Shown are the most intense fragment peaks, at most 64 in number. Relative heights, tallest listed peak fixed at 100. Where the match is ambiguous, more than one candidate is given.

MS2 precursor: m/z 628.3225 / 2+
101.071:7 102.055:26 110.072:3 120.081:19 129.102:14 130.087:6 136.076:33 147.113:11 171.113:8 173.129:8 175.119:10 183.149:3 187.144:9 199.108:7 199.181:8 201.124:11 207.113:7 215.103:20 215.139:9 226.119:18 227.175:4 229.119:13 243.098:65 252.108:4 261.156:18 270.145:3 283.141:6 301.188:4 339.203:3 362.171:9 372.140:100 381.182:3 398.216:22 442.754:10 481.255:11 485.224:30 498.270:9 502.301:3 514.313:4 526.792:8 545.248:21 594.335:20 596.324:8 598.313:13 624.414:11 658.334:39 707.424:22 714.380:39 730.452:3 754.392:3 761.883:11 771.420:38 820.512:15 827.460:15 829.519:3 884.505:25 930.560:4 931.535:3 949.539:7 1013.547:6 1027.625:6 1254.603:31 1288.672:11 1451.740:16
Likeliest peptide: [+27.9949]-DVELLLM[+15.9949]HNK
Confidence: probable, 90%
Elemental formula: C54H90N14O18S
Theoretical neutral mass: 1254.6278 Da
Explained intensity: 63%
Bonds covered: 8 of 9
Organism: Sordaria macrospora
Observed mass: 1254.630 Da
Order not fixed by the main ion series: D1-V2
Ion assignments: 102.055 E immonium; 110.072 H immonium; 129.102 y1-H2O; 130.087 y1-NH3; 147.113 y1; 199.181 internal LL-CO; 201.124 internal VE-CO; 215.103 a2; 227.175 internal LL; 229.119 internal VE; 243.098 b2; 252.108 internal HN; 261.156 y2; 372.140 b3; 381.182 y3-NH3; 398.216 y3; 442.754 y7 2+; 481.255 y4-CH4SO; 485.224 b4; 498.270 y8-H2O 2+; 545.248 y4; 594.335 y5-CH4SO; 596.324 parent-CH4SO 2+; 598.313 b5; 658.334 y5; 707.424 y6-CH4SO; 754.392 y6-NH3; 771.420 y6; 884.505 y7; 1013.547 y8

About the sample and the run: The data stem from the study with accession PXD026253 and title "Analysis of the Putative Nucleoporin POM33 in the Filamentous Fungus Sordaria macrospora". Species: Sordaria macrospora. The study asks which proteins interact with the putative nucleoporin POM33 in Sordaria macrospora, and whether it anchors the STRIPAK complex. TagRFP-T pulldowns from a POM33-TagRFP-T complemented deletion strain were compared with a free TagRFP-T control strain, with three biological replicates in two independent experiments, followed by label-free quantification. Digestion protease: trypsin. The experiment used Q Exactive HF as its mass spectrometer. Charge deconvolution was applied to those fragments whose charge was readable.